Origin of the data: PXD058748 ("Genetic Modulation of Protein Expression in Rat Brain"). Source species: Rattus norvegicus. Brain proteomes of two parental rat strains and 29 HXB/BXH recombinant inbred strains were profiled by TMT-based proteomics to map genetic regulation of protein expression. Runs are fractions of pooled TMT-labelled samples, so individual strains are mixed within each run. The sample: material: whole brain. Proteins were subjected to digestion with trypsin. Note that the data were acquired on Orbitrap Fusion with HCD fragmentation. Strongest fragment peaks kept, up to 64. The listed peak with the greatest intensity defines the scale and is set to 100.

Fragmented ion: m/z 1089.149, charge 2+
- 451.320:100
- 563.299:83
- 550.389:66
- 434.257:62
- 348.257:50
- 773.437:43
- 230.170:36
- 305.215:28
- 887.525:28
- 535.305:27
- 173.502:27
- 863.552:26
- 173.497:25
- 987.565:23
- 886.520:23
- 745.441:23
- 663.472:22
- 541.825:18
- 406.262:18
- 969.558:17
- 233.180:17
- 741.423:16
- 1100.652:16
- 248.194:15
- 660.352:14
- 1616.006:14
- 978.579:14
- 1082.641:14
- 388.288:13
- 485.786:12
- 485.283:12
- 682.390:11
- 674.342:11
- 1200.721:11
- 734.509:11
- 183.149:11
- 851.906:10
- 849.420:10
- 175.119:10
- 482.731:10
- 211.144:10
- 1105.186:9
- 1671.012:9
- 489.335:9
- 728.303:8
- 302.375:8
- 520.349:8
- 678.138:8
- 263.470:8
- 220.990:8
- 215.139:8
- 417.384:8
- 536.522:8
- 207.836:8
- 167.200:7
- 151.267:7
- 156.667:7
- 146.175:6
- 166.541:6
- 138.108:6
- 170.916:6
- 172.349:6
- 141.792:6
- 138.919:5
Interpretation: [TMTpro]-EEPILTLVDEAIVK[TMTpro] [very strong]
Monoisotopic mass: 2176.2852 Da | Bonds covered: 13 of 13 | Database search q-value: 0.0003 | Precursor neutral mass: 2176.283 Da | Stretches of unproven order: none
Fragment ions: 451.320 y1 | 563.299 b2 | 550.389 y2 | 434.257 b1 | 773.437 b4 | 305.215 whole tag | 535.305 a2 | 863.552 y5 | 987.565 b6 | 886.520 b5 | 745.441 a4 | 663.472 y3 | 406.262 a1 | 969.558 b6-18 | 1100.652 b7 | 660.352 b3 | 978.579 y6 | 1082.641 b7-18 | 734.509 y4 | 183.149 PI-28 internal | 211.144 PI internal | 215.139 LT internal